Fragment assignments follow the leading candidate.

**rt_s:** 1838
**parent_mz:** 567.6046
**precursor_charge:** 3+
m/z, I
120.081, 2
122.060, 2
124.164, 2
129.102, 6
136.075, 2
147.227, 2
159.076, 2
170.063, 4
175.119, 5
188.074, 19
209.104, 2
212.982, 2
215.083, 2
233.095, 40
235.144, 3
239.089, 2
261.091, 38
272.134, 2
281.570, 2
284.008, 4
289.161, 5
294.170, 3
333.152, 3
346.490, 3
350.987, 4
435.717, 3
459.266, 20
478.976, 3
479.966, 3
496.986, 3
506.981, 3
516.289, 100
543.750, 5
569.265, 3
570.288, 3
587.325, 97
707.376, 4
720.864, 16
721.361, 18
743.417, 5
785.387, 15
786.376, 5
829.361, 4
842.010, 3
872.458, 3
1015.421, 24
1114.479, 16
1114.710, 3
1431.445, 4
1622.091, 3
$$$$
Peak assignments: 175.12 [y1 +R], 289.16 [y2 +N], 459.27 [y4 +GL], 516.29 [y5 +G], 587.33 [y6 +A], 294.17 [y6++], 743.42 [y8 +GV], 872.46 [y9 +E], 720.86 [y14++], 785.39 [y15++ +E], 261.09 [b2 +ME], 829.36 [b7], 1015.42 [b9 +EG], 1114.48 [b10 +V], 272.13 [y2-NH3], 233.10 [a2], 721.36 [y14++ isotope]
Best candidate: MEGERPEEGVAGGLNR
How sure: 0.99
Chemical formula: C68H113N23O26S
Calculated monoisotopic mass: 1699.7948 Da
Bond coverage: 10 of 15
Protein match: Ribosome quality control complex subunit TCF25 (TCF25, Q9BQ70)
Residues: 623-638
Measured neutral mass: 1699.792 Da

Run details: The sample was prepared from Homo sapiens. How were the ions fragmented? By HCD.